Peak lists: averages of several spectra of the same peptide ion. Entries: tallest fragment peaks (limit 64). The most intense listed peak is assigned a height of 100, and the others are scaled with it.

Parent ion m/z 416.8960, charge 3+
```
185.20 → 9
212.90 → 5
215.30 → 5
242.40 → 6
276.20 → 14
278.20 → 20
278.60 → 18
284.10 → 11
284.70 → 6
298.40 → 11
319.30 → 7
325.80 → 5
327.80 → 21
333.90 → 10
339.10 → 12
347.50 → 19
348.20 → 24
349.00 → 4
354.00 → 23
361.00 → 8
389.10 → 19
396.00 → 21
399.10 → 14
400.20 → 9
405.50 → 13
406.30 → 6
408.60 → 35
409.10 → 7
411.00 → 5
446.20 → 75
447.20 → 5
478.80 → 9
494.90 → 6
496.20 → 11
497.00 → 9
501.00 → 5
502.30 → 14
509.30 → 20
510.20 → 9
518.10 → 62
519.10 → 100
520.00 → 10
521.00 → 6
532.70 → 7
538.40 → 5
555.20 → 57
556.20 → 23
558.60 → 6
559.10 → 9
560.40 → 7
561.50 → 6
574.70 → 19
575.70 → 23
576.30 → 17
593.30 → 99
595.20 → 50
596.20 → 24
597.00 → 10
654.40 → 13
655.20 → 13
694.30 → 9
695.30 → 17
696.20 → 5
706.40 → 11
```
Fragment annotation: 555.20 (y_4) | 654.40 (y_5) | 327.80 (y_5++) | 399.10 (b_4) | 496.20 (b_5) | 595.20 (b_6) | 298.40 (b_6++) | 694.30 (b_7) | 494.90 (b_9++) | 556.20 (y_4 isotope)
Peptide: GQNVPVVFFNK
Probability correct: 99%
PTMs: none
Chemical formula: C59H89N15O15
Theoretical neutral mass: 1247.6663 Da
Matched intensity: 19%
Cleavages seen: 5 of 10

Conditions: Species: Escherichia coli. For these spectra the fragmentation method was CID. Fragment m/z values are accurate only to about 0.5.